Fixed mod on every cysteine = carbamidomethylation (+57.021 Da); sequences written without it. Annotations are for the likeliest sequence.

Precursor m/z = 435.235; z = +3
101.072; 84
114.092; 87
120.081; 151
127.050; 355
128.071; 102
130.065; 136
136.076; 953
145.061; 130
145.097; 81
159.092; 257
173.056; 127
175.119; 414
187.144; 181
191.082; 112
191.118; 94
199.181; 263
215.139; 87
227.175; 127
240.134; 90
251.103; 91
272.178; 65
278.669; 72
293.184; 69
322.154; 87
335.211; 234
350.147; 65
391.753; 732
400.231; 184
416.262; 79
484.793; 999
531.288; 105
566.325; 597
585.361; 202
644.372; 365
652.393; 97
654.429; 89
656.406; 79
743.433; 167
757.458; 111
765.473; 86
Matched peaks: imm(Q) at 101.07 | imm(Y) at 136.08 | a2 at 145.06 | imm(W) at 159.09 | b2 at 173.06 | y1 at 175.12 | internal LL-CO at 199.18 | internal LL at 227.18 | y4^2 at 278.67 | internal YW-CO at 322.15 | y5^2 at 335.21 | internal YW at 350.15 | y6^2 at 391.75 | y3 at 400.23 | y7^2 at 484.79 | y8^2 at 566.33 | y5-NH3 at 652.39 | y6-NH3 at 765.47
Rank 1: GDYWLLRPQR - 0.99
Modified residues: none; Calculated mass: 1302.6833 Da; Matched intensity: 65%; Bonds covered: 7 of 9; From protein: Enzyme putative FAD/NAD(P)-binding domain (FRAAL4528, Q0RH63); Protein positions: 221-230; Species: Frankia alni; Stretches of unproven order: G1-D2, P8-Q9

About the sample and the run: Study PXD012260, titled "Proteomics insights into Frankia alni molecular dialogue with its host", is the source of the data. Species: Frankia alni ACN14a. Experimental condition: strain: ACN14a. The protein sample was treated with trypsin for digestion. Instrument: Q Exactive.